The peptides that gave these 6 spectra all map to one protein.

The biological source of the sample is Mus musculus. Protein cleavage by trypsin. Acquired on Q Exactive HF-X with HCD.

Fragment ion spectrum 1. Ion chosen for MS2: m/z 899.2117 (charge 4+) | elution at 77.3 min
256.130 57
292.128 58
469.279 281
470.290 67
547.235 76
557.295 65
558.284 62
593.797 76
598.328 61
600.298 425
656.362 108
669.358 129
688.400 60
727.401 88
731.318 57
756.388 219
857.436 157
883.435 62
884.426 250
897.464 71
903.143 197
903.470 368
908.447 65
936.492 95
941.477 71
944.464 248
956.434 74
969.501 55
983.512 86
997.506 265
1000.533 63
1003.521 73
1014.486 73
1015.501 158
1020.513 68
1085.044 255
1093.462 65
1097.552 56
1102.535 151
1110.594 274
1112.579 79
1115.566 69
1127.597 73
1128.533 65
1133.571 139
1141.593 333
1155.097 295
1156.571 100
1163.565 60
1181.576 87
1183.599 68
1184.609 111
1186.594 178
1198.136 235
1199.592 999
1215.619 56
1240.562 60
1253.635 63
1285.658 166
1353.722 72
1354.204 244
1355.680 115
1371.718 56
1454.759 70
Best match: GEKELVASATEAVPISRDWELLPSASTSAEPQPK (0.99)
Ion assignments: internal PSA 256.130 | y4 469.279 | b5 557.295 | b11^2+ 558.284 | b12^2+ 593.797 | y5 598.328 | y12^2+ 600.298 | b6 656.362 | y6 669.358 | b7 727.401 | y7 756.388 | y8 857.436 | y9 944.464 | b10-NH3 969.501 | y10-H2O 997.506 | y10 1015.501 | b19^2+ 1020.513 | b20^2+ 1085.044 | b11-H2O 1097.552 | y11 1102.535 | b11 1115.566 | b21^2+ 1141.593 | y21^2+ 1155.097 | y12-H2O 1181.576 | b12 1186.594 | b22^2+ 1198.136 | y12 1199.592 | b13 1285.658 | b28-NH3^2+ 1454.759

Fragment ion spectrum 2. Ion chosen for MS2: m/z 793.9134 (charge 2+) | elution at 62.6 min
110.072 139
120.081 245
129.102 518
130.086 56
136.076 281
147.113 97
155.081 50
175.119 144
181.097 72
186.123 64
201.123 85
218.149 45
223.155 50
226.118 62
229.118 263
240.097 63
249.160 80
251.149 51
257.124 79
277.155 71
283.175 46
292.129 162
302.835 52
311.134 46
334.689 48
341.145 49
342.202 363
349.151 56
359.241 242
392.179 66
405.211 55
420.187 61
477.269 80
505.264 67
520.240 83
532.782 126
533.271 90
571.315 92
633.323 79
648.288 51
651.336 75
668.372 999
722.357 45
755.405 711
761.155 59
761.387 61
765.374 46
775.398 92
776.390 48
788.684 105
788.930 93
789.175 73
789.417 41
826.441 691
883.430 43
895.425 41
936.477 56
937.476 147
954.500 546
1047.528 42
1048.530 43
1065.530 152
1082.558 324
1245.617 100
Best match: IDLYQQASPPDALR (0.99)
Ion assignments: Imm-Y 136.076 | y1 175.119 | a2 201.123 | b2 229.118 | internal LY-CO 249.160 | internal QQ 257.124 | internal LY 277.155 | internal YQ 292.129 | b3 342.202 | y3 359.241 | internal DLY 392.179 | y8-NH3^2+ 405.211 | internal YQQ 420.187 | a4 477.269 | b4 505.264 | internal DLYQ 520.240 | y10-H2O^2+ 532.782 | y10-NH3^2+ 533.271 | y5 571.315 | b5 633.323 | y6 668.372 | y7 755.405 | b6 761.387 | y8 826.441 | y9-NH3 937.476 | y9 954.500 | y10-NH3 1065.530 | y10 1082.558 | y11 1245.617

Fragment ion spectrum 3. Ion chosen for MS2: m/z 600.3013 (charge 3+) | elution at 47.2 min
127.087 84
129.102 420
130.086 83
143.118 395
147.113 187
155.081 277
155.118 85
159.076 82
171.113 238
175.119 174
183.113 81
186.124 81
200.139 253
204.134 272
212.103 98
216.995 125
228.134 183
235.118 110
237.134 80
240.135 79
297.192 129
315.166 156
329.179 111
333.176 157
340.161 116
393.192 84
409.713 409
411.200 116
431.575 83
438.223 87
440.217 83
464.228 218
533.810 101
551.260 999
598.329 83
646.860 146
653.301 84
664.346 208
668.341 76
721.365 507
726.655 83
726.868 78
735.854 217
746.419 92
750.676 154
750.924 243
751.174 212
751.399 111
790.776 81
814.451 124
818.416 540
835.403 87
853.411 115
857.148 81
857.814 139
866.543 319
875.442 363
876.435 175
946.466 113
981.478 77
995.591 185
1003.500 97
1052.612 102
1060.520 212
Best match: AVGTPGANAGGAGPGISAMSR (0.99)
Ion assignments: internal PG-CO 127.087 | a2 143.118 | internal PG 155.081 | internal GT 159.076 | b2 171.113 | y1 175.119 | a3 200.139 | internal GPG 212.103 | b3 228.134 | b4 329.179 | internal PGAN 340.161 | y3 393.192 | y8^2+ 409.713 | internal PGANA 411.200 | y9^2+ 438.223 | y4 464.228 | y5 551.260 | y6 664.346 | b8 668.341 | y7 721.365 | y17^2+ 735.854 | y8 818.416 | b11-H2O 835.403 | b11 853.411 | y9 875.442 | y10 946.466 | b13 981.478 | y11 1003.500 | y12 1060.520
Another precursor seems to contribute: LVRIGVLDEGK, 2+, precursor 599.86. Ions: y1 147.113 | y2 204.134 | y3 333.176 | b8 866.543 | b9 995.591 | b10 1052.612

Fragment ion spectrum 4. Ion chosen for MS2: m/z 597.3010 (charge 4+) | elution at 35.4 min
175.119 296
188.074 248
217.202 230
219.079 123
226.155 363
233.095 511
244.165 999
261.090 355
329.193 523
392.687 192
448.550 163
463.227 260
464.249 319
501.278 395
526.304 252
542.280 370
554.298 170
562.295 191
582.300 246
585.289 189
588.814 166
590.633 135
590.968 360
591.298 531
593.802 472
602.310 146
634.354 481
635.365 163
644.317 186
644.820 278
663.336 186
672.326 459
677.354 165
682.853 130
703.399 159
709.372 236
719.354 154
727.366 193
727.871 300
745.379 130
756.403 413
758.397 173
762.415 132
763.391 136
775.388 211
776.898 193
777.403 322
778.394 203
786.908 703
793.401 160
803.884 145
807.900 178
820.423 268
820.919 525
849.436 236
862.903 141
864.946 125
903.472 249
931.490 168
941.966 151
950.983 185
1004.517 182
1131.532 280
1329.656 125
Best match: MEPKGDGVGSTRQPPSQGLGYPK (0.99)
Ion assignments: y2-H2O 226.155 | a2 233.095 | y2 244.165 | b2 261.090 | b13^3+ 448.550 | y4 464.249 | y6 634.354 | b13^2+ 672.326 | y21^3+ 709.372 | y7-NH3 745.379 | y14^2+ 758.397 | y7 762.415 | y15-NH3^2+ 778.394 | y15^2+ 786.908 | b16-H2O^2+ 803.884 | y8 849.436 | y17^2+ 864.946 | y19-H2O^2+ 941.966 | y19^2+ 950.983

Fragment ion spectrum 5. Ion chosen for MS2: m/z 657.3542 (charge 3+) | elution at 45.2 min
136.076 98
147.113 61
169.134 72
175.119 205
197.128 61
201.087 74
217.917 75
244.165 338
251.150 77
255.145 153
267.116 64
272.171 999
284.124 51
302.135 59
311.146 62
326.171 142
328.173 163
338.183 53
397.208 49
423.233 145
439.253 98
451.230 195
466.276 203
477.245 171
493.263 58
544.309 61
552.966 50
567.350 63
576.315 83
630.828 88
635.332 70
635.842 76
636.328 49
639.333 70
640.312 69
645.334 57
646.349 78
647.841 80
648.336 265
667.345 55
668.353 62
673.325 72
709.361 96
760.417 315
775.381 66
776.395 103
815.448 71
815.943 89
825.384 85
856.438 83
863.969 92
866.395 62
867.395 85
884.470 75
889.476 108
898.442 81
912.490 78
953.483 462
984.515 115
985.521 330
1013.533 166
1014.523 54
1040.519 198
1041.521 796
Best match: AELHPVELKPFQDYRK (0.99)
Ion assignments: Imm-Y 136.076 | y1 147.113 | b2 201.087 | internal PVE 326.171 | a4 423.233 | internal PVEL 439.253 | b4 451.230 | y3 466.276 | y7^2+ 477.245 | y13^3+ 552.966 | internal PVELK 567.350 | y5 709.361 | y12^2+ 760.417 | b7 776.395 | y6 856.438 | b8 889.476 | y7 953.483

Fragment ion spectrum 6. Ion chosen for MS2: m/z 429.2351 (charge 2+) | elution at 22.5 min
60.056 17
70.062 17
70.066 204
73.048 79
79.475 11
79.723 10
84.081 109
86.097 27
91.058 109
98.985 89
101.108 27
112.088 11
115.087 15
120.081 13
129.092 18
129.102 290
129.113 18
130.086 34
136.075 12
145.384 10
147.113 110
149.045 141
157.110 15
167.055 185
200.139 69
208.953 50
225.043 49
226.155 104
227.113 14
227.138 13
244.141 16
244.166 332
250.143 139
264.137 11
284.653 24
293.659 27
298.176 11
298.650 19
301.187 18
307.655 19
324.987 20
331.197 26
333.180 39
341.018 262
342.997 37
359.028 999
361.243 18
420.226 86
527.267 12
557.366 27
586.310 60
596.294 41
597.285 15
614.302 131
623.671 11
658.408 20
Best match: RSWPSPK (0.98)
Ion assignments: Imm-P 70.066 | Imm-K-NH3 84.081 | Imm-K 101.108 | Imm-R-NH3 112.088 | y1-H2O 129.102 | a1 129.113 | y1-NH3 130.086 | y1 147.113 | y2-H2O 226.155 | b2-NH3 227.113 | y2-NH3 227.138 | b2 244.141 | y2 244.166 | b4^2+ 264.137 | b5-H2O^2+ 298.650 | b5^2+ 307.655 | y3 331.197 | parent-H2O^2+ 420.226 | b4 527.267 | a5 586.310 | b5-H2O 596.294 | b5-NH3 597.285 | b5 614.302

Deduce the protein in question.
Protein PRRC2A (Prrc2a, Q7TSC1).